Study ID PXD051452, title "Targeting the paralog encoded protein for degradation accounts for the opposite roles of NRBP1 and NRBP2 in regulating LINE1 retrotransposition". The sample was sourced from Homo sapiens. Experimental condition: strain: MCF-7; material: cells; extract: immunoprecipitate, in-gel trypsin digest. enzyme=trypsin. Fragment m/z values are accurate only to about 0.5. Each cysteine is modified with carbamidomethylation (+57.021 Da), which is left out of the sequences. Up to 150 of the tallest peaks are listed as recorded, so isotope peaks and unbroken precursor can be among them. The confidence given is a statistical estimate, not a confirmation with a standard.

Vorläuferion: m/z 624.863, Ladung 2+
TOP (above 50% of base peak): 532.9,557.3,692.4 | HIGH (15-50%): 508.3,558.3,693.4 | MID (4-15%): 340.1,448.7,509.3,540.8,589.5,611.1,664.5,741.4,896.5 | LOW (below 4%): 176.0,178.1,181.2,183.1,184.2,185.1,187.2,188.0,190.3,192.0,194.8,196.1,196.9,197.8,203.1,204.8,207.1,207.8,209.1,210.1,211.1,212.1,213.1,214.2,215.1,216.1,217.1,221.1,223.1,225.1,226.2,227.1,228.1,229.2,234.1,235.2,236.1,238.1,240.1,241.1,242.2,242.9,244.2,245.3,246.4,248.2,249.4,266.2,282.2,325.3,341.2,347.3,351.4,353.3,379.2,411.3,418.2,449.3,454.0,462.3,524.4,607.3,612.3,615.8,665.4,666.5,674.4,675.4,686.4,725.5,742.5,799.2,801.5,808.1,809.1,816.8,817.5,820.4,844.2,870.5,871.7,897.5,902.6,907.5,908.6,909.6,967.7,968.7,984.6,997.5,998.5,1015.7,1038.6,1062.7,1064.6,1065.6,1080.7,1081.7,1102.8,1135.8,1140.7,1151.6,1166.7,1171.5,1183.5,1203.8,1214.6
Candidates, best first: none found
Neutral mass: 1247.711 Da